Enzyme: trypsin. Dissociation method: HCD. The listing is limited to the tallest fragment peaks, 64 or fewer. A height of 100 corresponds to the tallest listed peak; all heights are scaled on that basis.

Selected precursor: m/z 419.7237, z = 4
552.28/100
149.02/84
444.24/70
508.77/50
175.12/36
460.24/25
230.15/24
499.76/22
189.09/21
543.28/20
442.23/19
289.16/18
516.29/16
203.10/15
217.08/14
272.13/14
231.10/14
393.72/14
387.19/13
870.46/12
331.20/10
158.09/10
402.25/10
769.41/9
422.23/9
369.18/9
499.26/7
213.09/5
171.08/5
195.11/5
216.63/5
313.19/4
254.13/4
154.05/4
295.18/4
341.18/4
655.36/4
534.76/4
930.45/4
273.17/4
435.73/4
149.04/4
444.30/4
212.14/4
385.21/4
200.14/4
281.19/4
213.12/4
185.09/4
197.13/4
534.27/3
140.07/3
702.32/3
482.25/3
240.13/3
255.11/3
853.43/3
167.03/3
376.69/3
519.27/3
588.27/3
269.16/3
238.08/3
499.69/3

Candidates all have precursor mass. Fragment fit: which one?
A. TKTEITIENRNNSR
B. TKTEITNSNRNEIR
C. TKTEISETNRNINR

C = TKTEISETNRNINR.

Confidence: 99%
Identified fragments: [(158.09, "y1-NH3+"), (175.12, "y1+"), (189.09, "internal SE-CO"), (203.10, "internal TE-CO"), (212.14, "b2-H2O+"), (213.09, "internal TE-H2O"), (213.12, "b2-NH3+"), (217.08, "internal SE"), (230.15, "b2+"), (231.10, "internal TE"), (272.13, "y2-NH3+"), (289.16, "y2+"), (313.19, "b3-H2O+"), (331.20, "b3+"), (385.21, "y6-NH3++"), (393.72, "y6++"), (402.25, "y3+"), (435.73, "y7-NH3++"), (442.23, "b4-H2O+"), (444.24, "y7++"), (460.24, "b4+"), (499.26, "y4-NH3+"), (499.76, "y8-H2O++"), (508.77, "y8++"), (516.29, "y4+"), (543.28, "y9-H2O++"), (552.28, "y9++"), (655.36, "y5-NH3+"), (769.41, "y6-NH3+"), (870.46, "y7-NH3+")]